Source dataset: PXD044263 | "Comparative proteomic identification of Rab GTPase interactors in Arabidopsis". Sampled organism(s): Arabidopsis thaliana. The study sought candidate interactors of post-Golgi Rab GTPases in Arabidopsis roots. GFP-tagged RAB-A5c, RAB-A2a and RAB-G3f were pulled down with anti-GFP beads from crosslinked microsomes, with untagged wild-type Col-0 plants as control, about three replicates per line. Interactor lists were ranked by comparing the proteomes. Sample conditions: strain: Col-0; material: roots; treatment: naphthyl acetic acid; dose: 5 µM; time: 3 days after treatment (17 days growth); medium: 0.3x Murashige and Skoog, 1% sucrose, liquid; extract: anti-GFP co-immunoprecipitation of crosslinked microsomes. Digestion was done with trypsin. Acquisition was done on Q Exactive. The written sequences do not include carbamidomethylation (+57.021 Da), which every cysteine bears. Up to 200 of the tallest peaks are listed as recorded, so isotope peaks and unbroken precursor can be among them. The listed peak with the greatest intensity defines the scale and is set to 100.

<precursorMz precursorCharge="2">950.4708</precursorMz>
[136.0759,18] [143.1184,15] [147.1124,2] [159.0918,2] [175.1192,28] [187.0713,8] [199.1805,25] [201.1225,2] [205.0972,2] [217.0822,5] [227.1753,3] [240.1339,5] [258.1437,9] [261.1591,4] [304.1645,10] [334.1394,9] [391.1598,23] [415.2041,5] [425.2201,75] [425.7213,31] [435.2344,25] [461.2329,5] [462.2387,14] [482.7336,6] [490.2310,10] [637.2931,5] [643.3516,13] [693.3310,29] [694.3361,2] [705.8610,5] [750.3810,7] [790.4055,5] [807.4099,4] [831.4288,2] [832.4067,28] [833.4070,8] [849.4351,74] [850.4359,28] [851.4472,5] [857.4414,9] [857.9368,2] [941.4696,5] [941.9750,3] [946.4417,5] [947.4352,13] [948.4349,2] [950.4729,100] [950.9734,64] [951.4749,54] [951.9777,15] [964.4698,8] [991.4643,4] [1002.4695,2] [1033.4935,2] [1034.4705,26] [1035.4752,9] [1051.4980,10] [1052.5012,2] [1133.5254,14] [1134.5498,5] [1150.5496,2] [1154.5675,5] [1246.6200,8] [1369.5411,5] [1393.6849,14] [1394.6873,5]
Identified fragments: imm(Y) 136.0759; y1 175.1192; b2 187.0713; int(FG) 205.0972; int(FL) 261.1591; int(FGV) 304.1645; b3 334.1394; b4 391.1598; int(GSNR) 415.2041; y3 435.2344; y8 2+ 482.7336; b5 490.2310; b6 637.2931; y12 2+ 705.8610; b7 750.3810; b8-H2O 831.4288; y7-NH3 832.4067; y7-NH3 isotope 833.4070; b8 849.4351; b8 isotope 850.4359; y15 2+ 857.4414; y15 2+ isotope 857.9368; precursor-H2O 2+ 941.4696; precursor-H2O 2+ isotope 941.9750; y8-H2O 946.4417; y8-NH3 947.4352; y8-NH3 isotope 948.4349; precursor 2+ 950.4729; precursor 2+ isotope 950.9734; precursor 2+ 2nd isotope 951.4749; precursor 2+ 3rd isotope 951.9777; y8 964.4698; b10-H2O 1033.4935; b10-NH3 1034.4705; b10-NH3 isotope 1035.4752; b10 1051.4980; b10 isotope 1052.5012; y10-NH3 1133.5254; y10 1150.5496; y11-NH3 1246.6200; y12-NH3 1393.6849; y12-NH3 isotope 1394.6873
Putative peptide: GEFGVFLVSN(deam)GSNRPYR
Match confidence: 99%
Chemical formula: C85H126N24O26
Monoisotopic mass: 1898.9275 Da
Error: -0.2 ppm
Matched intensity: 71%
Backbone bonds with an ion: 11 of 16
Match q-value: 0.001
Observed mass: 1898.927 Da